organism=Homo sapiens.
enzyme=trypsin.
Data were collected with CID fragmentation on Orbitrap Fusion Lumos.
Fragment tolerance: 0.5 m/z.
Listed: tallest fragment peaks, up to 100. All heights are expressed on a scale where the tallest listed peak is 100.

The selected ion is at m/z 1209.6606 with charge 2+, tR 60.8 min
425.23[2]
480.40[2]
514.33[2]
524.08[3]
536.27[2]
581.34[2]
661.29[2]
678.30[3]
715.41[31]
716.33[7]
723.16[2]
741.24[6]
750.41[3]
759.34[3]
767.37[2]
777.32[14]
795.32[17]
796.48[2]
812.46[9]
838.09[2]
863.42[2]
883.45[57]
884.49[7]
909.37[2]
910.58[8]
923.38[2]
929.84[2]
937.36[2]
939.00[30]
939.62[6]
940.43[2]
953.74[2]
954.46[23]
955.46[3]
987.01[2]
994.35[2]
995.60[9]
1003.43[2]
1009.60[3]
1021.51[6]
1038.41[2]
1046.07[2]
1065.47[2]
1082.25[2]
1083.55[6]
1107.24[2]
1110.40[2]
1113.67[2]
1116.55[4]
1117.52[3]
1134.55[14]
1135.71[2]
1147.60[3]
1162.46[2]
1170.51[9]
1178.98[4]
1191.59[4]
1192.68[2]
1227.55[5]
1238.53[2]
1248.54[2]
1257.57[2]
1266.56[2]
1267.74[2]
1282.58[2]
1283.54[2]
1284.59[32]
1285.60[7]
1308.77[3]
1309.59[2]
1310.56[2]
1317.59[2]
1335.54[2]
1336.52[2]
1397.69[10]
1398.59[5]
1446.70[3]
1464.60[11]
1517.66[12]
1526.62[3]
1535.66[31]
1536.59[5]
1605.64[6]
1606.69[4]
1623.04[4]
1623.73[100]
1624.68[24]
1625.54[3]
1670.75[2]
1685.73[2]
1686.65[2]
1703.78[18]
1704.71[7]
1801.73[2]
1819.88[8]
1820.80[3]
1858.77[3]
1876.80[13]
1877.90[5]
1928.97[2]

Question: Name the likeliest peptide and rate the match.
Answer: LDVTLGPVPEIGGSEAPAPQNK[+229.1629] (99%)

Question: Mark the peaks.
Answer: 524.08 b5-H2O+, 581.34 b6-H2O+, 678.30 b7-H2O+, 715.41 y4+, 716.33 y4+ 13C, 777.32 b8-H2O+, 795.32 b8+, 796.48 b8+ 13C, 812.46 y14++, 883.45 y6+, 884.49 y6+ 13C, 910.58 y16++, 939.00 y17++, 954.46 y7+, 955.46 y7+ 13C, 995.60 y18++, 1021.51 b10+, 1083.55 y8+, 1116.55 b11-H2O+, 1134.55 b11+, 1135.71 b11+ 13C, 1170.51 y9+, 1191.59 b12+, 1192.68 b12+ 13C, 1227.55 y10+, 1248.54 b13+, 1284.59 y11+, 1285.60 y11+ 13C, 1335.54 b14+, 1336.52 b14+ 13C, 1397.69 y12+, 1398.59 y12+ 13C, 1446.70 b15-H2O+, 1464.60 b15+, 1517.66 b16-H2O+, 1526.62 y13+, 1535.66 b16+, 1536.59 b16+ 13C, 1623.73 y14+, 1624.68 y14+ 13C, 1703.78 b18+, 1704.71 b18+ 13C, 1819.88 y16+, 1820.80 y16+ 13C, 1876.80 y17+, 1877.90 y17+ 13C

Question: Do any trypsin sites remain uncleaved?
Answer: It has none.

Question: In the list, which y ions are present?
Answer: y4, y6, y7, y8, y9, y10, y11, y12, y13, y14, y16, y17 and y18.